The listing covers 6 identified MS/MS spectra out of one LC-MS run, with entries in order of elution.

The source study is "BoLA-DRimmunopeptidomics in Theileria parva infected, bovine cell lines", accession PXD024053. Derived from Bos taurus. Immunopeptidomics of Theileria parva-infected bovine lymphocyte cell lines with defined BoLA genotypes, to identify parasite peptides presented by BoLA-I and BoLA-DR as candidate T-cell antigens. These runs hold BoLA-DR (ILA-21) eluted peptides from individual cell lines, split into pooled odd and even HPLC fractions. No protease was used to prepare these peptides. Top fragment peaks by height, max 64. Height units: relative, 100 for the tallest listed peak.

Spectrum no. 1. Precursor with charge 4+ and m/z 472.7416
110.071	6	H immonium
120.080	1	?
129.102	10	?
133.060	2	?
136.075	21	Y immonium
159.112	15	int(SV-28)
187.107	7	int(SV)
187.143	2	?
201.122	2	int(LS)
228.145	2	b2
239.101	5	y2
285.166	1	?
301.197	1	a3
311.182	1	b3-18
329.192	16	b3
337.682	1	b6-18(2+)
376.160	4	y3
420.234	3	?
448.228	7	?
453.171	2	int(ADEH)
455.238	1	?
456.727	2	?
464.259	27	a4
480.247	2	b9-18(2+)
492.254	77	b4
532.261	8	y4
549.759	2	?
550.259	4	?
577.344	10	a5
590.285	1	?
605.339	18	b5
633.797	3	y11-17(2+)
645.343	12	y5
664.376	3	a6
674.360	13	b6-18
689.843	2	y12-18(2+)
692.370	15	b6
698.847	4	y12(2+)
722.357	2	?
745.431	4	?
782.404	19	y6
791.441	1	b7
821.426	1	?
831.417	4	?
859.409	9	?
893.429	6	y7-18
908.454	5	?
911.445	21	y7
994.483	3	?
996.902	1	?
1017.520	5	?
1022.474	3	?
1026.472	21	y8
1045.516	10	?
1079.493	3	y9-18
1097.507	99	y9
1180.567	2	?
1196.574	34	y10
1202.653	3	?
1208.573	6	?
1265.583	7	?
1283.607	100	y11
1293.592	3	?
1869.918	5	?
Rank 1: RATYLSVADEHLRHYG (0.99)
Chemical formula: C83H126N26O25
Calculated mass: 1886.9387 Da
Precursor mass error: -0.8 ppm
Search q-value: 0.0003

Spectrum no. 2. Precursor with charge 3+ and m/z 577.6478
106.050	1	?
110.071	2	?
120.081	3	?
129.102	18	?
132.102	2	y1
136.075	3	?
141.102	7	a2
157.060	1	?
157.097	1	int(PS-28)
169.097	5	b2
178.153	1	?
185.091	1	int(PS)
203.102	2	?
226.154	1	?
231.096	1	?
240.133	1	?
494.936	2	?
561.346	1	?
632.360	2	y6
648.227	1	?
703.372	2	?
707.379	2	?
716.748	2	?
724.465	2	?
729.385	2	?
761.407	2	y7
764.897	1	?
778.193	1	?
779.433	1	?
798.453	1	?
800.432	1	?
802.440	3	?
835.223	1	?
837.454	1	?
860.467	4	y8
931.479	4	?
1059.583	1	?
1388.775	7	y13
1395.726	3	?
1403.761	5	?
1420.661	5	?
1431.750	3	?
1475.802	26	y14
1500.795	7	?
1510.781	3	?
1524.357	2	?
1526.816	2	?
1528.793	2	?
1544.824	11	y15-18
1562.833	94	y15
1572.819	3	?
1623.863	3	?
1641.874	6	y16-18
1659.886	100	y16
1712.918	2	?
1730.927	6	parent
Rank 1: APSSSSRVVVEKDGSLL (0.99)
Chemical formula: C73H127N21O27
Calculated mass: 1729.9210 Da
Precursor mass error: +0.3 ppm
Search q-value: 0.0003

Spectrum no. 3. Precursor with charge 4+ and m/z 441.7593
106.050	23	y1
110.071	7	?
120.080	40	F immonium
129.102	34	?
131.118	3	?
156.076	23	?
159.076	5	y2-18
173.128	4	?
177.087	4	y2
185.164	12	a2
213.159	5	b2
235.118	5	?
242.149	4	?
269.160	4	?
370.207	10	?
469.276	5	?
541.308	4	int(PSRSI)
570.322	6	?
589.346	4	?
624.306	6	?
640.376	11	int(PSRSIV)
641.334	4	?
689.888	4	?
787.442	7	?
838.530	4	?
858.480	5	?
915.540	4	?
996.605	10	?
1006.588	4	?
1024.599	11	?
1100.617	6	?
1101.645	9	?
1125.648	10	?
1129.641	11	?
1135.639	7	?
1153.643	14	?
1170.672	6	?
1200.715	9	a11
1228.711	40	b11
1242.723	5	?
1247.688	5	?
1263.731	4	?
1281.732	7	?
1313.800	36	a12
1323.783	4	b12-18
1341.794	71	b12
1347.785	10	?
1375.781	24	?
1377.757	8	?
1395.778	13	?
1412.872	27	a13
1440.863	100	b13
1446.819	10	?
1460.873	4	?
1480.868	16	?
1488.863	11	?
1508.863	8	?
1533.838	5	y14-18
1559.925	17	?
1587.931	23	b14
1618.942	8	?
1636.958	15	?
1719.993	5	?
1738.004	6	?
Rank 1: VLKGQFKPSRSIVFAS (0.90)
Chemical formula: C82H134N22O21
Calculated mass: 1763.0094 Da
Precursor mass error: -0.7 ppm
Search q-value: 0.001

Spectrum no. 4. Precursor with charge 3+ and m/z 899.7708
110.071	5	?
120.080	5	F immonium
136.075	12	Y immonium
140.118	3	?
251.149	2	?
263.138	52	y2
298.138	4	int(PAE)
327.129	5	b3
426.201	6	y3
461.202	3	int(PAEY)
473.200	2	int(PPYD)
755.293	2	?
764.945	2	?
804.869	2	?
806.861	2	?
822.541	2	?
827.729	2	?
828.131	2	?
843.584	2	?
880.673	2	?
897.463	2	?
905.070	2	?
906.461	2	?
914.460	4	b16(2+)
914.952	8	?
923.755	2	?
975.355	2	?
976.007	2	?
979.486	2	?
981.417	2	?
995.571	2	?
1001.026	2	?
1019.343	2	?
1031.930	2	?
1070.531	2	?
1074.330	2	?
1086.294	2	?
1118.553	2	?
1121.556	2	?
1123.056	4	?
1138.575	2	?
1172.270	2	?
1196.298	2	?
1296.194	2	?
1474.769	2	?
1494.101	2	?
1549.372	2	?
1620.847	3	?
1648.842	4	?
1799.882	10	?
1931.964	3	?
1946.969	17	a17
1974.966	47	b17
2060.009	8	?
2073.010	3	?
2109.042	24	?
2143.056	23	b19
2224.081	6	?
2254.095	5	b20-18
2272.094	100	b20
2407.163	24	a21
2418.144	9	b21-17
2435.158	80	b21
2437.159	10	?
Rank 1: PDNPPYDKGAFRIEINFPAEYPF (0.90)
Chemical formula: C128H177N29O36
Calculated mass: 2696.2911 Da
Precursor mass error: -0.2 ppm
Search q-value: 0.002

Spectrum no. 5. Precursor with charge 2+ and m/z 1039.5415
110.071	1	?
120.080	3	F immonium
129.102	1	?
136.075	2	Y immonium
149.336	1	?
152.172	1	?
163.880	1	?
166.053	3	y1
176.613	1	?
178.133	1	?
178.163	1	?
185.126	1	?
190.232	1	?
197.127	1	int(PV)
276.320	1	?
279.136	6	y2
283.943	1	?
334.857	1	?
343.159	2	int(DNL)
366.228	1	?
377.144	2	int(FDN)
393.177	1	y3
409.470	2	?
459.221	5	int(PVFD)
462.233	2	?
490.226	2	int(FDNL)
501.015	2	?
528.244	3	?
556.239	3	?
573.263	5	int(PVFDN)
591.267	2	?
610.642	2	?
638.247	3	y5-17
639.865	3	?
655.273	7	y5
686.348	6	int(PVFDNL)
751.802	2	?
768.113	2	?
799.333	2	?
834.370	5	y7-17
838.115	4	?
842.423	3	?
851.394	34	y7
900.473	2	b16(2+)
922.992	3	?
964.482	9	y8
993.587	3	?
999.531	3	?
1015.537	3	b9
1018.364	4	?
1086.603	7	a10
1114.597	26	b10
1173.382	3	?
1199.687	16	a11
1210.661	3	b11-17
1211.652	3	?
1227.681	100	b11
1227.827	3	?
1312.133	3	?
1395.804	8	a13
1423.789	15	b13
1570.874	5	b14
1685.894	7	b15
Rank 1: AYPRISVNNVLPVFDNLM[Oxidation] (0.90)
Chemical formula: C94H148N24O27S
Calculated mass: 2077.0666 Da
Precursor mass error: +0.9 ppm
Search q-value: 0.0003

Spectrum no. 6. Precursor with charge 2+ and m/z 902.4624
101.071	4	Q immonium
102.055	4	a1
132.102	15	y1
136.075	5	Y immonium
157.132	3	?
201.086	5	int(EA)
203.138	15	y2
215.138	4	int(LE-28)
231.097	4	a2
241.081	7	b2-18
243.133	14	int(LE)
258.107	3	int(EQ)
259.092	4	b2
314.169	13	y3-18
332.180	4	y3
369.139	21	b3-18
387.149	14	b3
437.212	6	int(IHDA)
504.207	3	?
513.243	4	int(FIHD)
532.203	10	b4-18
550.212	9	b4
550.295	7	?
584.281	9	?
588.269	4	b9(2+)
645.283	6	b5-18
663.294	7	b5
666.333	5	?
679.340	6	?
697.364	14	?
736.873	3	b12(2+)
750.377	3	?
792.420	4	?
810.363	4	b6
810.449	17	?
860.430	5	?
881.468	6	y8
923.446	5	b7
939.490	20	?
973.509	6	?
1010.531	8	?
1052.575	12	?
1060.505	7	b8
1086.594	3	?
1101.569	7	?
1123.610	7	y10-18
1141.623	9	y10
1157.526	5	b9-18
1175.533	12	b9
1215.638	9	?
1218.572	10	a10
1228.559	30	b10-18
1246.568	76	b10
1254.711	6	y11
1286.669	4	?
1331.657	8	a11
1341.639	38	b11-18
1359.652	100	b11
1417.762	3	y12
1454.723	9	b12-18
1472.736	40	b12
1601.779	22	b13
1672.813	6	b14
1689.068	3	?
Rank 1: EEQYIFIHDALLEAI (0.99)
Chemical formula: C84H126N18O26
Calculated mass: 1802.9091 Da
Precursor mass error: +0.7 ppm
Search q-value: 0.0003